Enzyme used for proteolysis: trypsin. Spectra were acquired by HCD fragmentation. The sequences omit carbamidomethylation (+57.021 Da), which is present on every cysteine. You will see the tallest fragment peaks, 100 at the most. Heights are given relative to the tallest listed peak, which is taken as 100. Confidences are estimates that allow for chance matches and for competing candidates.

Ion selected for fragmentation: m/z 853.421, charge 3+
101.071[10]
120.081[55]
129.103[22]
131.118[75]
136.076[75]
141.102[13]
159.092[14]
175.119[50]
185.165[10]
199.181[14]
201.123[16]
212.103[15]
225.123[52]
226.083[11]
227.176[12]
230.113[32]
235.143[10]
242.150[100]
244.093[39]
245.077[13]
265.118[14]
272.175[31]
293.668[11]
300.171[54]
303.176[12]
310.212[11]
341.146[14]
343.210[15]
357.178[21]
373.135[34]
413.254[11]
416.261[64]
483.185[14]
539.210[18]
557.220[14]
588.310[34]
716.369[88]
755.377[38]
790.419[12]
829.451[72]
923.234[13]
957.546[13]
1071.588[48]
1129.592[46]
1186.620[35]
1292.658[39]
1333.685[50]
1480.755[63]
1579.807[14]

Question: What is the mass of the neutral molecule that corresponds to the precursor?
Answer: 2557.241 Da, i.e. (m/z − 1.00728) × 3.

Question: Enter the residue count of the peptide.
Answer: Peptide length = 22 residues.

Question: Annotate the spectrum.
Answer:
  101.07 Imm-Q
  120.08 Imm-F
  136.08 Imm-Y
  175.12 y1
  212.10 int QT-18
  225.12 b2-17
  230.11 int QT
  242.15 b2
  244.09 int QD
  245.08 int DE
  265.12 int TY
  303.18 y3
  357.18 b3
  373.14 int QDE
  416.26 y4
  588.31 y6
  716.37 y7
  790.42 y14(2+)
  829.45 y8
  957.55 y9
  1071.59 y10
  1186.62 y11
  1333.69 y12
  1480.76 y13
  1579.81 y14

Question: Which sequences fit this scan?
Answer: IQDEQTTYVFFDNKIQGDLAGR, 99%

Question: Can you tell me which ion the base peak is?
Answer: m/z 242.150: b2, the first 2 residues (IQ), charge 1+.

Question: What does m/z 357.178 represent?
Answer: You are looking at b3 at m/z 357.178, which corresponds to the first 3 residues (IQD), charge 1+.

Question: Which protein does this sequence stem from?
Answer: Junctional adhesion molecule C (JAM3, Q9BX67, Homo sapiens), residues 70 to 91.

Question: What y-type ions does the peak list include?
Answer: y1, y3, y4, y6, y7, y8, y9, y10, y11, y12, y13 and y14.